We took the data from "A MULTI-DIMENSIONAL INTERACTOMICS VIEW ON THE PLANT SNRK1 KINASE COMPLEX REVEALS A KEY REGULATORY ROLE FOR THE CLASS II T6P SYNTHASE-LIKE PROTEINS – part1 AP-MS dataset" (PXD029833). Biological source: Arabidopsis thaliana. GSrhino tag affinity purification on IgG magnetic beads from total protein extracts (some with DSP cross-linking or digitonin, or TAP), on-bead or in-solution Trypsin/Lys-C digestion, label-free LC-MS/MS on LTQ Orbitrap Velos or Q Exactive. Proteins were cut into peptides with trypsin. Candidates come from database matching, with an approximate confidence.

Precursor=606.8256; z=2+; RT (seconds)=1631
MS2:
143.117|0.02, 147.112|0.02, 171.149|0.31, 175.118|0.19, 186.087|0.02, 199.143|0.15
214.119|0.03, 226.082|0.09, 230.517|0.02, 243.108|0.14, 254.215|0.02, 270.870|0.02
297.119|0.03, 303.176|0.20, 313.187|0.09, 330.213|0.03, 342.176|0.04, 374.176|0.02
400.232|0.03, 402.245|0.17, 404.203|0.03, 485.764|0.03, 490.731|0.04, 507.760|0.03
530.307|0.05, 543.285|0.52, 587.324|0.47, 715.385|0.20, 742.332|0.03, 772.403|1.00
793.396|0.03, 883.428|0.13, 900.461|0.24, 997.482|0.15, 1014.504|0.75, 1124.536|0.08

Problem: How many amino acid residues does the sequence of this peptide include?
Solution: Its length is 11 residues.

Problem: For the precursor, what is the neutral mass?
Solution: Result 1211.637 Da; calc: (m/z − 1.00728) × 2.

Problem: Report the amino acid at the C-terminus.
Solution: Residue: arginine (R).

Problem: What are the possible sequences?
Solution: VVNQGQGQVQR
Probability correct: 99%
Other contenders: none close

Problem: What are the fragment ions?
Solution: y1+ 175.12, y2+ 303.18, y3+ 402.25, y4+ 530.31, y5+ 587.32, y6+ 715.39, y7+ 772.40, y8+ 900.46, y9+ 1014.50, y9++ 507.76, b2+ 199.14, b3+ 313.19, y8-NH3+ 883.43, y9-NH3+ 997.48, b8-H2O+ 793.40, a2+ 171.15, int(QG) 186.09, int(VN) 214.12, int(NQ) 243.11, int(VNQ) 342.18

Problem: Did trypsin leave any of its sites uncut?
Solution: Missed sites: 0.

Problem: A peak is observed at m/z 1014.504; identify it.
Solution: The m/z 1014.504 peak is y9+, meaning the last 9 residues (NQGQGQVQR), charge 1+.

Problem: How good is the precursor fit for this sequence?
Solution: By calculation the m/z is 606.8258, which means an error of -0.4 ppm.